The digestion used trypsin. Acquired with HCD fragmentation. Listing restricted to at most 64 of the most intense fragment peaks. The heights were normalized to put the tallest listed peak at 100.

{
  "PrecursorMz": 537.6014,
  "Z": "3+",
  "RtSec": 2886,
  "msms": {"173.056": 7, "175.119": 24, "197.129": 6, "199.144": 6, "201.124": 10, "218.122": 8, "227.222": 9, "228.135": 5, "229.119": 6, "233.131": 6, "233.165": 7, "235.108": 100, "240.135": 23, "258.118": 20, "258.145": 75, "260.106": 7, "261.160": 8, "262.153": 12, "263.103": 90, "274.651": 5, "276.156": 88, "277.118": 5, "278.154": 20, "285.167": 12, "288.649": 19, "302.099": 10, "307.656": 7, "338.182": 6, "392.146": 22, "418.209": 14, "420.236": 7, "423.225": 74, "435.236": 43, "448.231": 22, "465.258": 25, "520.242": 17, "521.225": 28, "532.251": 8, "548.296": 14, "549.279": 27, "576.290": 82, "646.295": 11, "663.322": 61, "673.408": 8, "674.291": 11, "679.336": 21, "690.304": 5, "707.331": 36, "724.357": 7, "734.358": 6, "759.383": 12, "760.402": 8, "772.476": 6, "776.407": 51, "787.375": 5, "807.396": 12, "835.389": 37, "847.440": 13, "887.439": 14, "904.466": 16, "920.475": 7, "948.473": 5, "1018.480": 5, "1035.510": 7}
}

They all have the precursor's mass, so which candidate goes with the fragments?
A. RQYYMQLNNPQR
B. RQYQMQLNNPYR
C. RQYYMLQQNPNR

Candidate B. Compare the matched b and y ions: 4 for A, 16 for B and 4 for C.

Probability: 99%
Peak annotations:
mz,ion
175.12,y1+
218.12,y3++
285.17,b2+
288.65,b4++
338.18,y2+
418.21,y3-NH3+
420.24,a3+
435.24,y3+
448.23,b3+
532.25,y4-NH3+
548.30,a4+
549.28,y4+
576.29,b4+
646.30,y5-NH3+
663.32,y5+
679.34,a5+
690.30,b5-NH3+
707.33,b5+
759.38,y6-NH3+
776.41,y6+
807.40,a6+
835.39,b6+
887.44,y7-NH3+
904.47,y7+
920.48,a7+
948.47,b7+
1018.48,y8-NH3+
1035.51,y8+